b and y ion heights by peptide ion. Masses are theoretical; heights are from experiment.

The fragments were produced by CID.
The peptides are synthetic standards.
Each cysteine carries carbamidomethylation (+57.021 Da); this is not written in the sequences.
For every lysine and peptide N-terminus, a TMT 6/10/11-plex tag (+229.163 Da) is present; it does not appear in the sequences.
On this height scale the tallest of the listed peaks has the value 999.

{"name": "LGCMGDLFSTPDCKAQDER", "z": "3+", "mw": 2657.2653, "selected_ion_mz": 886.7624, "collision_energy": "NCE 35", "peaks": {"304.1616": [210, "y2"],"343.2543": [40, "b1"],"400.2757": [10, "b2"],"419.1885": [20, "y3"],"547.2471": [10, "y4"],"560.3064": [60, "b3"],"568.2900": [200, "y7(2+)"],"618.2842": [30, "y5"],"674.3298": [90, "y9(2+)"],"691.3469": [30, "b4"],"724.8537": [40, "y10(2+)"],"748.3683": [30, "b5"],"768.3697": [50, "y11(2+)"],"841.9039": [110, "y12(2+)"],"863.3953": [400, "b6"],"898.4459": [180, "y13(2+)"],"975.5421": [30, "y6"],"976.4794": [120, "b7"],"984.4702": [30, "y15(2+)"],"1021.0015": [50, "b14(2+)"],"1049.9904": [30, "y16(2+)"],"1056.5200": [40, "b15(2+)"],"1120.5493": [50, "b16(2+)"],"1123.5477": [60, "b8"],"1130.0057": [40, "y17(2+)"],"1135.5728": [40, "y7"],"1158.5165": [110, "y18(2+)"],"1178.0629": [999, "b17(2+)"],"1210.5798": [40, "b9"],"1242.5841": [80, "b18(2+)"],"1250.5996": [140, "y8"],"1311.6274": [40, "b10"],"1347.6525": [70, "y9"],"1448.7001": [10, "y10"],"1523.7072": [110, "b12"],"1535.7322": [10, "y11"]}}

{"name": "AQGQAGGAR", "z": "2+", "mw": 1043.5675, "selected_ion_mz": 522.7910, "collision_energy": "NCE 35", "peaks": {"175.1190": [310, "y1"],"301.2073": [909, "b1"],"303.1775": [80, "y3"],"360.1990": [180, "y4"],"372.6910": [50, "y8(2+)"],"429.2659": [450, "b2"],"431.2361": [110, "y5"],"486.2874": [400, "b3"],"559.2947": [150, "y6"],"614.3459": [639, "b4"],"616.3162": [959, "y7"],"685.3831": [539, "b5"],"742.4045": [390, "b6"],"744.3748": [999, "y8"],"799.4260": [679, "b7"],"870.4631": [699, "b8"]}}

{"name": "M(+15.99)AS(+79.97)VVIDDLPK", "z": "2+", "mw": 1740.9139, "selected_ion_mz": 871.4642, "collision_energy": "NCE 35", "peaks": {"376.2757": [529, "y1"],"377.2056": [110, "b1"],"448.2427": [70, "b2"],"465.2789": [10, "y6(2+)"],"473.3285": [589, "y2"],"514.8131": [20, "y7(2+)"],"564.3473": [20, "y8(2+)"],"586.4125": [999, "y3"],"615.2411": [50, "b3"],"647.8465": [30, "y9(2+)"],"683.3651": [320, "y10(2+)"],"701.4395": [589, "y4"],"714.3095": [60, "b4"],"813.3779": [989, "b5"],"816.4664": [400, "y5"],"926.4620": [130, "b6"],"929.5505": [290, "y6"],"1028.6189": [240, "y7"],"1041.4889": [270, "b7"],"1127.6874": [240, "y8"],"1156.5159": [619, "b8"],"1269.6000": [310, "b9"],"1294.6857": [50, "y9"],"1365.7228": [60, "y10"],"1366.6527": [100, "b10"]}}

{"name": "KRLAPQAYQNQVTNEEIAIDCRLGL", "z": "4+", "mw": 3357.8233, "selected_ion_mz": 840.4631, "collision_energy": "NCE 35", "peaks": {"458.3085": [20, "y4"],"576.8845": [10, "b6(2+)"],"586.3456": [60, "b11(3+)"],"618.3392": [130, "y5"],"619.3684": [90, "b12(3+)"],"653.0510": [50, "b13(3+)"],"691.0652": [50, "b14(3+)"],"693.9348": [10, "b8(2+)"],"701.8534": [10, "y12(2+)"],"733.3661": [230, "y6"],"734.0795": [290, "b15(3+)"],"752.3772": [10, "y13(2+)"],"757.9640": [20, "b9(2+)"],"777.0937": [729, "b16(3+)"],"814.9855": [999, "b10(2+)"],"846.4502": [50, "y7"],"876.1621": [320, "b19(3+)"],"879.0148": [60, "b11(2+)"],"914.5044": [270, "b20(3+)"],"917.4873": [200, "y8"],"928.5490": [130, "b12(2+)"],"967.8480": [20, "b21(3+)"],"979.0728": [40, "b13(2+)"],"1019.8817": [330, "b22(3+)"],"1030.5714": [50, "y9"],"1036.0942": [30, "b14(2+)"],"1057.5763": [430, "b23(3+)"],"1076.5835": [150, "b24(3+)"],"1100.6156": [30, "b15(2+)"],"1159.6140": [30, "y10"],"1165.1368": [120, "b16(2+)"],"1221.6790": [20, "b17(2+)"],"1257.1975": [40, "b18(2+)"]}}